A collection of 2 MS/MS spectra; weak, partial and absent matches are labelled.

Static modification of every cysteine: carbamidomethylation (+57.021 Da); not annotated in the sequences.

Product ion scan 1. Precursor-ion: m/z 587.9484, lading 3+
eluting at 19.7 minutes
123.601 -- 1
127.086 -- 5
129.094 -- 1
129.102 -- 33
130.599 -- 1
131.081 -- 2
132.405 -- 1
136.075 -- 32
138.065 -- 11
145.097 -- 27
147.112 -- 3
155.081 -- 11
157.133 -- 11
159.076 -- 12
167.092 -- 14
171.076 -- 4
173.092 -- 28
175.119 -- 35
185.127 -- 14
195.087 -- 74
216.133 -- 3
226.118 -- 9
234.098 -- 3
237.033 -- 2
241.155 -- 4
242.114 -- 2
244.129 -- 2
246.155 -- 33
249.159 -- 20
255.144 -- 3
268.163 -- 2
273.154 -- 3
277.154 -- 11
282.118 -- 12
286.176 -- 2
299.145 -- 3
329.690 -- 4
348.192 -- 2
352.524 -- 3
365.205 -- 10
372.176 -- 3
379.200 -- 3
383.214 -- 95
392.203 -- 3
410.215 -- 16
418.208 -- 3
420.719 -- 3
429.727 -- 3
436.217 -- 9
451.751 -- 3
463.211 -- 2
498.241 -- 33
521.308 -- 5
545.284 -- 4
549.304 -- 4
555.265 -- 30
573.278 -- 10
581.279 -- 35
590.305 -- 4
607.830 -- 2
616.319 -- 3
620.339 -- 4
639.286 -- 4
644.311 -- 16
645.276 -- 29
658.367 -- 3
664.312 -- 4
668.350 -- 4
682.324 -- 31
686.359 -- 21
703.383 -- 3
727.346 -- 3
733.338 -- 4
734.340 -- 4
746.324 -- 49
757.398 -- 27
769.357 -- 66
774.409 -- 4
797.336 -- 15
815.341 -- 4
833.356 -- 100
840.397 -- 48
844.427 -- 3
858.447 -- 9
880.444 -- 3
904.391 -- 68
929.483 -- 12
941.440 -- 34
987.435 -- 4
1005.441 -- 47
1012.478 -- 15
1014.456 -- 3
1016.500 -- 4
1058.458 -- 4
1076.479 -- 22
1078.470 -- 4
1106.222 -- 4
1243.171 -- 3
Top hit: HGSKYLATASTM(+15.99)DHAR
Assignment confidence: confident
Peak annotations:
int(AS-CO)	131.081
imm. Y	136.075
int(AT-CO)	145.097
int(AT-H2O)	155.081
int(LA-CO)	157.133
int(AS)	159.076
a2	167.092
int(AT)	173.092
y1	175.119
int(LA)	185.127
b2	195.087
int(SK)	216.133
int(ATA-H2O)	226.118
int(ATA)	244.129
y2	246.155
int(YL-CO)	249.159
int(GSK-H2O)	255.144
int(LAT-H2O)	268.163
int(GSK)	273.154
int(YL)	277.154
b3	282.118
int(LAT)	286.176
int(YLA)	348.192
y3-H2O	365.205
b7++	379.200
y3	383.214
b4-H2O	392.203
b4	410.215
b8-H2O++	420.719
b8++	429.727
int(GSKY)	436.217
y4	498.241
a5	545.284
b5-H2O	555.265
b5	573.278
y5-CH4SO	581.279
y5	645.276
a6	658.367
b6-H2O	668.350
y6-CH4SO	682.324
b6	686.359
y6	746.324
b7	757.398
y7-CH4SO	769.357
y7-H2O	815.341
y7	833.356
y8-CH4SO	840.397
b8	858.447
y8	904.391
b9	929.483
y9-CH4SO	941.440
y9-H2O	987.435
y9	1005.441
y10-CH4SO	1012.478
y10-H2O	1058.458
y10	1076.479

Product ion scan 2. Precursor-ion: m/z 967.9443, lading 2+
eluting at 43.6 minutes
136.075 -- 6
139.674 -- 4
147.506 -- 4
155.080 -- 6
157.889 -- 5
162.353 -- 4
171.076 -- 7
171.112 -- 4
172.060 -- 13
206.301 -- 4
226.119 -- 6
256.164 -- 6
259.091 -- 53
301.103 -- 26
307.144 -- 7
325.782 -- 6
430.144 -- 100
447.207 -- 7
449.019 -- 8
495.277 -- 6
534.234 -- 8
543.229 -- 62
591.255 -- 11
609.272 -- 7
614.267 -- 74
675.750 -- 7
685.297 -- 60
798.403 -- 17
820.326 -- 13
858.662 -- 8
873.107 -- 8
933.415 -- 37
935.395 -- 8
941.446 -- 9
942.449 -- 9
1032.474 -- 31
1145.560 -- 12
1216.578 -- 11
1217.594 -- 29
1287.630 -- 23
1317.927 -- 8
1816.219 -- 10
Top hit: unassigned

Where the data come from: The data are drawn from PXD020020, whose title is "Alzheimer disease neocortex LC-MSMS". This sample is of Homo sapiens origin. The protease here was trypsin. The instrument was Q Exactive, and the fragmentation method was HCD.